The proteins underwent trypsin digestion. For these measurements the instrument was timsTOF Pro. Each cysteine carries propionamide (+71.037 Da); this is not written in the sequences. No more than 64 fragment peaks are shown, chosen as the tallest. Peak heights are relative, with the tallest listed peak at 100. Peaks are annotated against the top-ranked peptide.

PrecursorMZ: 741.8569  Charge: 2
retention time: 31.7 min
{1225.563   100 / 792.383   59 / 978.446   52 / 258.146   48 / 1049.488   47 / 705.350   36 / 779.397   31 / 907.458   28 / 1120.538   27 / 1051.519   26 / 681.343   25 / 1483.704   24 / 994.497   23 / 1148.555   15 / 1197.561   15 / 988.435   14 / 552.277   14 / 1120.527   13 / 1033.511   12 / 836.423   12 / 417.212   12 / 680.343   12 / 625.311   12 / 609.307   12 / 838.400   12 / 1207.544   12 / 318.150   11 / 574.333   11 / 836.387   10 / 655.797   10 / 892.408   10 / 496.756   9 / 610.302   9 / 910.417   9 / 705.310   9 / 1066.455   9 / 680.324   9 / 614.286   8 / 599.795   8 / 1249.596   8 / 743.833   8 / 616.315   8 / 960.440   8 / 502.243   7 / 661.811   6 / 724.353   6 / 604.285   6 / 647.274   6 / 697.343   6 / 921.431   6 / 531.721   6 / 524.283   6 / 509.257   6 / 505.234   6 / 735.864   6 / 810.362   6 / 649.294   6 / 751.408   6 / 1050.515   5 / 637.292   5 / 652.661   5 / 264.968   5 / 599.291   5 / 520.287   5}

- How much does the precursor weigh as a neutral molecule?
  A neutral mass of 1481.699 Da follows from (m/z − 1.00728) × 2.

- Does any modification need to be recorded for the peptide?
  The answer is no.

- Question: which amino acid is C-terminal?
  Alanine, i.e. A.

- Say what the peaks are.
  y3 at 258.146; a5 at 524.283; b5 at 552.277; b13-18^2 at 604.285; b6 at 609.307; y7 at 647.274; b14^2 at 661.811; b7 at 680.343; b15^2 at 697.343; a8 at 751.408; b8 at 779.397; b9 at 836.423; b10 at 907.458; b11 at 994.497; b12-18 at 1033.511; b12 at 1051.519; a13 at 1197.561; b13-18 at 1207.544; b13 at 1225.563

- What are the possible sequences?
  SVEVHGAVGASGCPAA, 0.99
Likely interfering peptide: FSTVAGESGSADTVR, charge 2, m/z 742.36; its peaks: y7 at 705.350; y8 at 792.383; y9 at 921.431; y10 at 978.446; y11 at 1049.488; y12 at 1148.555; y13 at 1249.596